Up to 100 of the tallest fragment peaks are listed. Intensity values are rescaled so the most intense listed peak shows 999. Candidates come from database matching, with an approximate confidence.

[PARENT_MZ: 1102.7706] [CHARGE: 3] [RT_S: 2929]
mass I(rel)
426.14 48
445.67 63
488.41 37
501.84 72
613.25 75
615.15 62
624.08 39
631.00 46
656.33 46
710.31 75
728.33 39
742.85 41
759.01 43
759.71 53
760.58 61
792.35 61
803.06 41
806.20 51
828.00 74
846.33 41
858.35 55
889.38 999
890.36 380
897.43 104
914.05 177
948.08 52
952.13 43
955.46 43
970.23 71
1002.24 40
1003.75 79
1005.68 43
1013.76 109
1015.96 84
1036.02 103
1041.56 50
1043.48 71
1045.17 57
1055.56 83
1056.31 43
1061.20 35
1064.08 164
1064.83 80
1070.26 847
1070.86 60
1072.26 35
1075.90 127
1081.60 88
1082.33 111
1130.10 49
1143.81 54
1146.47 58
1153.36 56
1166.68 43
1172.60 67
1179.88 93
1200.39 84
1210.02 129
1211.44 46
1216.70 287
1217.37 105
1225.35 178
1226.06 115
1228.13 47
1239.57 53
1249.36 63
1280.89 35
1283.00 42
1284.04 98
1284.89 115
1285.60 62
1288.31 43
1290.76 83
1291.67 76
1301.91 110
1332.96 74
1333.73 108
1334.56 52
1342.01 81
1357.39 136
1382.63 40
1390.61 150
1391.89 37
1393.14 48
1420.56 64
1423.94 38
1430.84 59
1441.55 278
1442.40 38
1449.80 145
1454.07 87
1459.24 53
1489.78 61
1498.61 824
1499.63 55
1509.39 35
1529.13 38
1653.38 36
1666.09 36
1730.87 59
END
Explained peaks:
  792.35 y6
  889.38 y7 +P
  1225.35 y19++
  1333.73 y21++ +SE
  1390.61 y22++ +N
  1441.55 y23++ +T
  1498.61 y24++ +D
  426.14 b3 +YFD
  728.33 b6 +TNS
  1013.76 b16++
  1301.91 b21++
  1055.56 y17-H3PO4++
  1216.70 y19-H2O++
  1284.89 y21-H3PO4++
  1449.80 y24-H3PO4++
  710.31 b6-H2O
  1082.33 b9-NH3
  1211.44 b10-NH3
  1200.39 b19-H2O++ or a10
  1357.39 b11 or b22-H2O++
  1070.26 p-H3PO4+++
  890.36 y7 isotope
Putative IDs:
1. YFDTNSEIEEES[Phospho]EEDEDYIPSEDWKK (highly likely, 95%)
PTMs: phosphorylation on S12 | Error: -2.2 ppm | Matched intensity: 52% | Bond coverage: 10 of 25 | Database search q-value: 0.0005 | Protein match: Mesoderm induction early response protein 1 (Mier1, Q5UAK0) | Residues: 154-179 | Precursor neutral mass: 3305.290 Da

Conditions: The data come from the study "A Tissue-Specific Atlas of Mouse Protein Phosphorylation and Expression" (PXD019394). Taxon: Mus musculus. Sample details: run type: fraction series; material: testis; extract: phosphopeptides, SCX-IMAC enrichment; fraction: 8. Proteolysis was carried out with trypsin. Which instrument and fragmentation? LTQ Orbitrap and CID. Fragments were measured at unit resolution, so match them within 0.5 m/z.